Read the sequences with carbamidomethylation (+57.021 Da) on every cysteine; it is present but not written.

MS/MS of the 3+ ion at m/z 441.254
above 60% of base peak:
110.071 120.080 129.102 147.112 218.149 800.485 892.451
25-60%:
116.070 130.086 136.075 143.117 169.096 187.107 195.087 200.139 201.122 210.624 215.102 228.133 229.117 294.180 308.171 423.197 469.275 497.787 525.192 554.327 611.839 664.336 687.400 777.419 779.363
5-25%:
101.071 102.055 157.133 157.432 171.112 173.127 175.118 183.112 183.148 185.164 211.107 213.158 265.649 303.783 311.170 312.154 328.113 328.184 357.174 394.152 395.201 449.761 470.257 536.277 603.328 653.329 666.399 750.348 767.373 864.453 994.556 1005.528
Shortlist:
* VDLGHLENLIAK (secure, 99%)
Chemical formula: C59H100N16O18
Explained intensity: 50%
Bonds covered: 8 of 11
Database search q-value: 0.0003
Protein match: Katanin p80 WD40 repeat-containing subunit B1 (LOC116297403, A0A6P8HYM9)
Observed mass: 1320.740 Da
Specificity: one end was not made by the enzyme
Fragment annotation: 147.112 is y1+ | 218.149 is y2+ | 687.400 is y6+ | 800.485 is y7+ | 469.275 is y8++ | 994.556 is y9+ | 497.787 is y9++ | 554.327 is y10++ | 611.839 is y11++ | 215.102 is b2+ | 328.184 is b3+ | 129.102 is y1-H2O+ | 130.086 is y1-NH3+ | 200.139 is y2-H2O+ | 201.122 is y2-NH3+ | 603.328 is y11-NH3++ | 187.107 is a2+ | 308.171 is internal-LGH | 357.174 is internal-LEN | 423.197 is internal-DLGH | 470.257 is internal-LENL | 102.055 is E immonium | 110.071 is H immonium

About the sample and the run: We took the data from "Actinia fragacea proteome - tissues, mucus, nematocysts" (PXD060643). Taxonomy: Actinia fragacea. Conditions of this sample: extract: SDT buffer protein extract, trypsin digest. Proteins were digested with trypsin. Spectra from Q Exactive HF, fragmentation method HCD.